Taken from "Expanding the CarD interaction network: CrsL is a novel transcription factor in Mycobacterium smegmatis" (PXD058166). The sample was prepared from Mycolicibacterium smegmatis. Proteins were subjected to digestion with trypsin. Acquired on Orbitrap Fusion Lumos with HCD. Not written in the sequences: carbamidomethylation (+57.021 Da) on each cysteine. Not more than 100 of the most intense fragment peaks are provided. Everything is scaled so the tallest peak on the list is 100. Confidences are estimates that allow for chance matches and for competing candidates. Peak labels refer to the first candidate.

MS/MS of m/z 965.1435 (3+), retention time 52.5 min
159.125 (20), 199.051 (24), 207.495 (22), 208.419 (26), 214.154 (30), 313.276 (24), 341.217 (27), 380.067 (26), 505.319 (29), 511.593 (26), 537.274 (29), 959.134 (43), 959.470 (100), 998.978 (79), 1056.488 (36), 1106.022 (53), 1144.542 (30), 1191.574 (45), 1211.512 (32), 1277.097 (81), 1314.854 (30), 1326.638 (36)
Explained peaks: {"y19(2+)": 998.978, "y20(2+)": 1056.488, "y21(2+)": 1106.022, "y25(2+)": 1277.097, "y26(2+)": 1326.638, "b3": 341.217, "a2": 214.154, "prec-H2O(3+)": 959.134, "prec-NH3(3+)": 959.470}
Assignment: QLVGDGLVDTIVTGDDVSDTAARGEAYR
Confidence in the match: uncertain, 60%
Other candidates: none